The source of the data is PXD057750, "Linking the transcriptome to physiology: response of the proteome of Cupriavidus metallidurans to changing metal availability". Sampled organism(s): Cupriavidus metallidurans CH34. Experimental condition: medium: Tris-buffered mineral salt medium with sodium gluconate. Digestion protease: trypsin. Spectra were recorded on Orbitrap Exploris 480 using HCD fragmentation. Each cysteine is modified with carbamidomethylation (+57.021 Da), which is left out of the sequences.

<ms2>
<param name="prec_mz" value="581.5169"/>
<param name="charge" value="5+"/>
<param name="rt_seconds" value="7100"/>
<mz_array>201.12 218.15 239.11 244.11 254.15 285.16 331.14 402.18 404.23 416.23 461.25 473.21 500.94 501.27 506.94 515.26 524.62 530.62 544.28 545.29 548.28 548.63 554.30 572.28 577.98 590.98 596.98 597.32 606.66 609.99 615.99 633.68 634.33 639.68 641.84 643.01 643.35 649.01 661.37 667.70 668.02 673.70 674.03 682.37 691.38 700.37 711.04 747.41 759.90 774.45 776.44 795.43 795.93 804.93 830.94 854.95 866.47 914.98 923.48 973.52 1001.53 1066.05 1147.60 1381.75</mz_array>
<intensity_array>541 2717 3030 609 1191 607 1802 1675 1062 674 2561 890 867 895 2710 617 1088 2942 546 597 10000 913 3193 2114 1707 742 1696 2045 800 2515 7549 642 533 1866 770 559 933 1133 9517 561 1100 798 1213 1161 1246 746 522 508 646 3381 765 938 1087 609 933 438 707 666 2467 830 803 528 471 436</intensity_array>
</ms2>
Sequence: HTYAVKPGDTVLVHAAAGGVGQILSGWAK
Match probability: 0.99
Elemental formula: C132H207N37O37 | Theoretical neutral mass: 2902.5454 Da | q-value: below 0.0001 | Taxon: Cupriavidus metallidurans | Neutral mass: 2902.548 Da | Order not shown by the fragments: H1-T2, P7-L12, A28-K29
Ions assigned:
mz,ion
201.12,y2-NH3
218.15,y2
239.11,b2
244.11,int GW
285.16,int VGQ
331.14,int SGW
402.18,b3
404.23,y3
461.25,y4
473.21,b4
506.94,b14(3+)
530.62,b15(3+)
548.28,y5
554.30,b16(3+)
572.28,b5
577.98,b17(3+)
596.98,b18(3+)
597.32,b18(3+) 13C
615.99,b19(3+)
641.84,b12(2+)
649.01,b20(3+)
661.37,y6
668.02,b21(3+)
682.37,b6-H2O
691.38,b13(2+)
700.37,b6
759.90,b14(2+)
774.45,y7
795.43,b15(2+)
795.93,b15(2+) 13C
830.94,b16(2+)
866.47,b17(2+)
914.98,b19-NH3(2+)
923.48,b19(2+)
1001.53,b21(2+)
1381.75,b13